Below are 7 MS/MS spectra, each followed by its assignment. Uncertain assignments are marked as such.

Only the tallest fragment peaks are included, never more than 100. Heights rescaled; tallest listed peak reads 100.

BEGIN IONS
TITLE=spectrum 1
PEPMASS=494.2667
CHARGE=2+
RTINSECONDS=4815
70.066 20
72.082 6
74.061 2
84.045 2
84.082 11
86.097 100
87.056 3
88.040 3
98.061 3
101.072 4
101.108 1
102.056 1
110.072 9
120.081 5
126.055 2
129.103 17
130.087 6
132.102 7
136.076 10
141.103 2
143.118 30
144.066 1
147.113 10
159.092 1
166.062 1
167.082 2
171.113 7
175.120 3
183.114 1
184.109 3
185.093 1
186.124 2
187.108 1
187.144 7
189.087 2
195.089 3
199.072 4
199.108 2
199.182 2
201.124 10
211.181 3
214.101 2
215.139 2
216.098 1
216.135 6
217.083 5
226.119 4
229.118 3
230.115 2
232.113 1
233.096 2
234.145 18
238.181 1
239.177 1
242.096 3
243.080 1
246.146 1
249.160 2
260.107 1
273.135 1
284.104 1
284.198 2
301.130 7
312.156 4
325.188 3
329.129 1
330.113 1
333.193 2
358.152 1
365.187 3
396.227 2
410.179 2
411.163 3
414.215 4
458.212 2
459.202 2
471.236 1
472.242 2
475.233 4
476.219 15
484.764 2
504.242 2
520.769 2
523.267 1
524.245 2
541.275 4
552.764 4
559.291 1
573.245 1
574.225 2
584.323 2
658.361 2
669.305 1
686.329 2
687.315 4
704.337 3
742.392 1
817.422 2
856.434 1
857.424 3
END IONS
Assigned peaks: 74.061 -> T immonium, 86.097 -> L/I immonium, 87.056 -> N immonium, 110.072 -> H immonium, 132.102 -> y1+, 136.076 -> Y immonium, 143.118 -> a2+, 171.113 -> b2+, 195.089 -> HG internal, 216.098 -> TN internal, 229.118 -> y2-NH3+, 246.146 -> y2+, 273.135 -> YH-CO internal, 284.198 -> b3+, 301.130 -> YH internal, 358.152 -> YHG internal, 410.179 -> HGTN internal, 414.215 -> IYH internal, 459.202 -> YHGT internal, 471.236 -> IYHG internal, 523.267 -> y5-H2O+, 524.245 -> y5-NH3+, 541.275 -> y5+, 584.323 -> b5+, 686.329 -> y6-H2O+, 687.315 -> y6-NH3+, 704.337 -> y6+, 742.392 -> b7+, 817.422 -> y7+, 856.434 -> b8+
What it could be:
1. GLIYHGTNL - moderate

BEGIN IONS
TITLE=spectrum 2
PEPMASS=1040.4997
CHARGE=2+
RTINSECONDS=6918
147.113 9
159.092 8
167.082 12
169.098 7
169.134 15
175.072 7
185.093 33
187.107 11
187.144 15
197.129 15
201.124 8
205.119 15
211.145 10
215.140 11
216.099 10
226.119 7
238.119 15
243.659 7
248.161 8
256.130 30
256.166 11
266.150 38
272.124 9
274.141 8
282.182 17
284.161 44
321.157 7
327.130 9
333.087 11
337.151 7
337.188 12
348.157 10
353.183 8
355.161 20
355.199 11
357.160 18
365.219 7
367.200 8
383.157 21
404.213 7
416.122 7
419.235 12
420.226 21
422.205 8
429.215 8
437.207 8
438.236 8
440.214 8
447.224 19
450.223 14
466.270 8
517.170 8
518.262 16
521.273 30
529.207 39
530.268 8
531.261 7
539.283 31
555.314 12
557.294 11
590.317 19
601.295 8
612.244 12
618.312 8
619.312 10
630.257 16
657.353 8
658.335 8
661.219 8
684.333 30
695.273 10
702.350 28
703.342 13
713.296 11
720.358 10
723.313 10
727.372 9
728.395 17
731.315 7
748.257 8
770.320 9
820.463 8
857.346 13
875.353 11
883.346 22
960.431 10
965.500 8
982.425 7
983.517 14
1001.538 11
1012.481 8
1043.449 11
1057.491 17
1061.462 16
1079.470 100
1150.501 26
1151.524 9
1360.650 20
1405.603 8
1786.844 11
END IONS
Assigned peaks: 185.093 -> b2-H2O+, 187.107 -> y2-H2O+, 205.119 -> y2+, 256.130 -> b3-H2O+, 266.150 -> PSV-H2O internal, 274.141 -> b3+, 282.182 -> PLA internal, 284.161 -> PSV internal, 333.087 -> C[Carbamidomethyl]GD internal, 353.183 -> b4-H2O+, 355.199 -> APSV internal, 357.160 -> PVC[Carbamidomethyl] internal, 440.214 -> b5-H2O+, 447.224 -> PSVY internal, 450.223 -> y5+, 529.207 -> PVC[Carbamidomethyl]GD internal, 539.283 -> b6-H2O+, 557.294 -> b6+, 630.257 -> PVC[Carbamidomethyl]GDT internal, 702.350 -> b7-H2O+, 720.358 -> b7+, 723.313 -> y8+, 883.346 -> y9+, 982.425 -> y10+, 983.517 -> b10-H2O+, 1001.538 -> b10+, 1061.462 -> y11-H2O+, 1079.470 -> y11+, 1150.501 -> y12+, 1360.650 -> y14+
What it could be:
1. TTAPSVYPLAPVC[Carbamidomethyl]GDTTGSSV - very high
Elemental formula: C89H142N22O33S

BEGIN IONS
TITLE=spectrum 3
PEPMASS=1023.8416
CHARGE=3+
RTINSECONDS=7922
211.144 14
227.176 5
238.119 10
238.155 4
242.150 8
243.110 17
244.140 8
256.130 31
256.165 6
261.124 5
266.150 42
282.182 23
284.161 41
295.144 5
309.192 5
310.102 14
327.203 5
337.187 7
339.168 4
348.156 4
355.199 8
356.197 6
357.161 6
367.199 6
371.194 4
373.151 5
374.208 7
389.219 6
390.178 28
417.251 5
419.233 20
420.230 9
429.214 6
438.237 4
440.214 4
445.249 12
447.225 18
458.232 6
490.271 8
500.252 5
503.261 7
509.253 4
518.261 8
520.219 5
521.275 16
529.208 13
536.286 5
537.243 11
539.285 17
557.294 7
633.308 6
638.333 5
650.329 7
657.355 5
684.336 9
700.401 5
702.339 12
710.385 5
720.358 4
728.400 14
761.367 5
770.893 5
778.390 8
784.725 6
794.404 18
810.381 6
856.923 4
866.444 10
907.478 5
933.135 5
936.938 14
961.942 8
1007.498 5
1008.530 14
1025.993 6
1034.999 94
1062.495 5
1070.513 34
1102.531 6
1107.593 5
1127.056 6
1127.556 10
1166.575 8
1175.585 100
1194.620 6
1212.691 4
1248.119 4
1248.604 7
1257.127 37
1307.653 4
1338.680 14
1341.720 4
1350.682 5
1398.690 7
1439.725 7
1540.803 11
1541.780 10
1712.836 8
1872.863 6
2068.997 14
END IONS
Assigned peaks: none made
What it could be: unknown

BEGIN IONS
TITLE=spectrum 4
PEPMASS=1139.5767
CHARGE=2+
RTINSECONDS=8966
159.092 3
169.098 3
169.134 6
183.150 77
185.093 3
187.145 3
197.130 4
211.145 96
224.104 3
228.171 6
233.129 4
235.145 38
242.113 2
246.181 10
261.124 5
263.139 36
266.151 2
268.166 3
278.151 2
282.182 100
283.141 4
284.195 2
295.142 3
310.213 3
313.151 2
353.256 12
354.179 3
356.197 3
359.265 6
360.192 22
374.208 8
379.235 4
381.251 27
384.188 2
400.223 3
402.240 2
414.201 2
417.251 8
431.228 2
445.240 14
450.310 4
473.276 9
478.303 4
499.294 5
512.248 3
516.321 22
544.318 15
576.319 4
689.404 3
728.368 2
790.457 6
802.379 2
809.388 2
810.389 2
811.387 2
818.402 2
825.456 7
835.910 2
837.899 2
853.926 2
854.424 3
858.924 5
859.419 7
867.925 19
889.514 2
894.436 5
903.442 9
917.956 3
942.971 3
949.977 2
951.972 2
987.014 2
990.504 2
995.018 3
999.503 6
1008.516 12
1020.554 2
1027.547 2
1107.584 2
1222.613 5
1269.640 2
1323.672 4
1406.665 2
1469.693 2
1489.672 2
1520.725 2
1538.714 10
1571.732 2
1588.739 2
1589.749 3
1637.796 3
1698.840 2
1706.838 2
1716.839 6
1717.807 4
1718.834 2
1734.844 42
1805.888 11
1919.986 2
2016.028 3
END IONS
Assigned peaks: 228.171 -> y2-H2O+, 233.129 -> a2+, 246.181 -> y2+, 261.124 -> b2+, 356.197 -> b3-H2O+, 359.265 -> y3+, 374.208 -> b3+, 417.251 -> a4+, 445.240 -> b4+, 576.319 -> y5+, 689.404 -> y6+, 790.457 -> y7+, 889.514 -> y8+, 1020.554 -> y9+, 1107.584 -> y10+, 1571.732 -> b16-H2O+, 1589.749 -> b16+, 1718.834 -> y17-H2O+
What it could be:
1. YPLAPGSAAQTNSMVTLGC[Carbamidomethyl]LVK - high
Elemental formula: C99H164N26O31S2

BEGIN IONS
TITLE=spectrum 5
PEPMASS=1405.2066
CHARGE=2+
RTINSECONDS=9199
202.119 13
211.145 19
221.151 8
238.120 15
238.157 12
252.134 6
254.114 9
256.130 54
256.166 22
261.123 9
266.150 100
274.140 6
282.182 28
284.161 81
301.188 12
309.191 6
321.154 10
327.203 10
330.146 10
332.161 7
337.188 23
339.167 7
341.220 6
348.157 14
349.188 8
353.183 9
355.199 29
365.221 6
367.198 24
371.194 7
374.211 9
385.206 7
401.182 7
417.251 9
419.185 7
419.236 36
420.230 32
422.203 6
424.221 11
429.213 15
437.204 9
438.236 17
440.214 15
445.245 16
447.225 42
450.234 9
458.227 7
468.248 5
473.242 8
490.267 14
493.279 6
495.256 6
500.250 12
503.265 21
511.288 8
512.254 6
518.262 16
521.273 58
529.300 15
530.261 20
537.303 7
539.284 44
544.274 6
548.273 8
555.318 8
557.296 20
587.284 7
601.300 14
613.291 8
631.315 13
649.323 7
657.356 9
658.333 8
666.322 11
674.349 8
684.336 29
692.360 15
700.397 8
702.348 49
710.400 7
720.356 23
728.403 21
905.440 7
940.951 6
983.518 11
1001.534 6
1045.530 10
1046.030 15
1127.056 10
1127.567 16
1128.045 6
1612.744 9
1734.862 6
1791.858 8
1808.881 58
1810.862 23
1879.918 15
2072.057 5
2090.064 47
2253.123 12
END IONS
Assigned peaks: none made
What it could be: unknown

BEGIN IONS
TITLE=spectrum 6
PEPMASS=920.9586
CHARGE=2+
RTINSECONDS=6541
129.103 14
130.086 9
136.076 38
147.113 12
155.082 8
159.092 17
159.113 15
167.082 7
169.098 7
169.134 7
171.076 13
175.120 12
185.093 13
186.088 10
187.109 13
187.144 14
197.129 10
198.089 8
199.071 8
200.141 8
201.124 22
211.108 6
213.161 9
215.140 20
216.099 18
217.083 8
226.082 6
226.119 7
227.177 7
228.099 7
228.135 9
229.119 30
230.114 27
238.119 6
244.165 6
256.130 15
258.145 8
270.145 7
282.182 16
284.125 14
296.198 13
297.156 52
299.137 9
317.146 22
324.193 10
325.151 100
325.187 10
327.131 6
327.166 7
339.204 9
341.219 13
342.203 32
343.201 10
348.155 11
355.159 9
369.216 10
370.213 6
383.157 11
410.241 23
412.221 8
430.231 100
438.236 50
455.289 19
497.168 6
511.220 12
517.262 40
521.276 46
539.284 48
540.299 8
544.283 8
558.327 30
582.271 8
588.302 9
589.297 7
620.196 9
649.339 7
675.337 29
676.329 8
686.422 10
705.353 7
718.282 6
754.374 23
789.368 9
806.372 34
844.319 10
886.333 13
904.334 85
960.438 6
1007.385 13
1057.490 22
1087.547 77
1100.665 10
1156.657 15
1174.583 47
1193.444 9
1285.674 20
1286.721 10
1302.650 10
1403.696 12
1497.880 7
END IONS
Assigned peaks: 129.103 -> y1-H2O+, 130.086 -> y1-NH3+, 147.113 -> y1+, 155.082 -> PG internal, 167.082 -> SP-H2O internal, 169.098 -> PA internal, 185.093 -> SP internal, 187.144 -> LT-CO internal, 197.129 -> LT-H2O internal, 198.089 -> a2+, 213.161 -> VL internal, 215.140 -> LT internal, 216.099 -> QS internal, 226.082 -> b2+, 230.114 -> TQ internal, 238.119 -> SPA-H2O internal, 256.130 -> SPA internal, 258.145 -> y2-H2O+, 282.182 -> PAI internal, 284.125 -> PGE internal, 297.156 -> a3+, 299.137 -> TQS-H2O internal, 317.146 -> TQS internal, 325.151 -> b3+, 325.187 -> LTQ-H2O internal, 343.201 -> LTQ internal, 369.216 -> SPAI internal, 410.241 -> a4+, 412.221 -> y4-H2O+, 430.231 -> y4+, 438.236 -> b4+, 517.262 -> y5+, 521.276 -> b5-H2O+, 539.284 -> b5+, 544.283 -> y11++, 588.302 -> y6+, 649.339 -> b6-H2O+, 675.337 -> y7+, 754.374 -> b7+, 806.372 -> y8+, 1087.547 -> y11+, 1174.583 -> y12+, 1302.650 -> y13+, 1403.696 -> y14+
What it could be:
1. [Glu->pyro-Glu]-ENVLTQSPAIMSASPGEK - moderate

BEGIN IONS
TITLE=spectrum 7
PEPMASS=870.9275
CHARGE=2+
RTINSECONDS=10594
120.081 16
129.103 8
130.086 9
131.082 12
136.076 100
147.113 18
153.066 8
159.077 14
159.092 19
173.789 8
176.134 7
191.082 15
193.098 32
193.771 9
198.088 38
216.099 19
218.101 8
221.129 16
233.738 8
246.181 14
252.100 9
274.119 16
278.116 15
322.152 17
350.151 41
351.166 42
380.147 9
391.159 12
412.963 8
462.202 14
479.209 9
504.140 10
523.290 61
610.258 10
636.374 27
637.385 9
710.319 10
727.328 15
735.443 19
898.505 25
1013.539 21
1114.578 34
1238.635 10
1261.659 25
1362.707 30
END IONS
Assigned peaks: 120.081 -> F immonium, 129.103 -> y1-H2O+, 130.086 -> y1-NH3+, 131.082 -> a2+, 136.076 -> Y immonium, 147.113 -> y1+, 159.077 -> b2+, 159.092 -> W immonium, 198.088 -> b3-H2O+, 216.099 -> b3+, 246.181 -> y2+, 278.116 -> SW[Trp->Kynurenin] internal, 380.147 -> TDY internal, 462.202 -> b5-H2O+, 523.290 -> y4+, 636.374 -> y5+, 710.319 -> b7-H2O+, 735.443 -> y6+, 898.505 -> y7+, 1013.539 -> y8+, 1114.578 -> y9+, 1261.659 -> y10+, 1362.707 -> y11+
What it could be:
1. ASGYTFTDYVISW[Trp->Kynurenin]VK - high
Elemental formula: C82H117N17O25

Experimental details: Digestion protease: trypsin. Instrument and fragmentation method: Q Exactive HF, HCD.